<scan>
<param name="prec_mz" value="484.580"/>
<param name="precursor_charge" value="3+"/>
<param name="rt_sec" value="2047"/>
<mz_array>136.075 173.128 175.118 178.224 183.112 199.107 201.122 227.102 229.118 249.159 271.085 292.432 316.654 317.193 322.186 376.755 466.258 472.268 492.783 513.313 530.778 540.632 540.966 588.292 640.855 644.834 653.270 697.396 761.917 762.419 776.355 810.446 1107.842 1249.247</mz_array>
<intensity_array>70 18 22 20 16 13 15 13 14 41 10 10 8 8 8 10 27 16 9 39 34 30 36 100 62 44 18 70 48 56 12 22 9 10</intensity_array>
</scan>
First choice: YLDEFRDPVAAR (99%)
Modifications: none
Bond coverage: 7 of 11
Taxon: Mycolicibacterium smegmatis
Assigned peaks: 136.075 [imm. Y] | 175.118 [y1+] | 201.122 [internal LD-CO] | 229.118 [internal LD] | 249.159 [a2+] | 317.193 [y3+] | 466.258 [y8++] | 513.313 [y5+] | 530.778 [y9++] | 588.292 [y10++] | 644.834 [y11++]

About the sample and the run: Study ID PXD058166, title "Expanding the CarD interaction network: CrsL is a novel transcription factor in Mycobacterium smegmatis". The sample under study is from Mycolicibacterium smegmatis. Digestion of the proteins employed trypsin. Acquisition: HCD on Orbitrap Fusion Lumos.